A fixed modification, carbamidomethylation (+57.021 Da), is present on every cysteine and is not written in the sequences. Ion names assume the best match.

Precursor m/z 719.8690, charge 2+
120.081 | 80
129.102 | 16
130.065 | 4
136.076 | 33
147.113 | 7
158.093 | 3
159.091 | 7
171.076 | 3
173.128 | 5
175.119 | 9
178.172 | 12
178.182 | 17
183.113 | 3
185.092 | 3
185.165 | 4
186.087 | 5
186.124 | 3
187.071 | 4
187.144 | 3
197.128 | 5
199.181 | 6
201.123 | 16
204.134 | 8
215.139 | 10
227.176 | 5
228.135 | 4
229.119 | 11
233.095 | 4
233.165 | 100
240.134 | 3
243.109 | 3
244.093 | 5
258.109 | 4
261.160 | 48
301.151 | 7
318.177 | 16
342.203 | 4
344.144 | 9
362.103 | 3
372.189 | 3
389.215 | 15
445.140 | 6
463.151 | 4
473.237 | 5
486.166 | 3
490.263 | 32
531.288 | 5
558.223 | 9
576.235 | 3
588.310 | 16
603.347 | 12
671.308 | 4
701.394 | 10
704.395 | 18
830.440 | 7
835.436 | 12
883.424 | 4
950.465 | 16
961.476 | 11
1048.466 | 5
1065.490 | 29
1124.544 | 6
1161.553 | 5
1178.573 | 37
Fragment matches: immonium F (120.08), y1-18 (129.10), y1 (147.11), int. AN-28 (158.09), int. AN (186.09), y2-18 (186.12), int. TI-28 (187.14), int. TI-18 (197.13), int. LL-28 (199.18), int. LD-28 (201.12), y2 (204.13), int. TI (215.14), int. LL (227.18), int. LD (229.12), int. MT (233.10), a2 (233.17), int. ANG (243.11), b2 (261.16), y3-17 (301.15), y3 (318.18), int. LLD (342.20), int. LDD (344.14), int. DDM (362.10), y4-17 (372.19), y4 (389.22), int. DDMT (463.15), y5-17 (473.24), y5 (490.26), y6 (603.35), y7 (704.40), y8 (835.44), y9 (950.47), y10-17 (1048.47), y10 (1065.49), y11-17 (1161.55), y11 (1178.57)
Peptide: FLLDDMTITANGK
How sure: secure
Modifications: none | Chemical formula: C63H103N15O21S | Calculated mass: 1437.7174 Da | Mass error: +4.2 ppm | Intensity explained: 74% | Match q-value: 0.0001 | Precursor neutral mass: 1437.723 Da
Likely co-fragmented peptide: EMQDAFQNAYMELGGLGER, charge 3, m/z 720.33; its peaks: y1 (175.12), y5 (531.29), y6 (588.31), y7 (701.39), y8 (830.44), y9 (961.48), y10 (1124.54)

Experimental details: Protease used: trypsin. Fragment spectra were generated by HCD and measured on Orbitrap Fusion Lumos.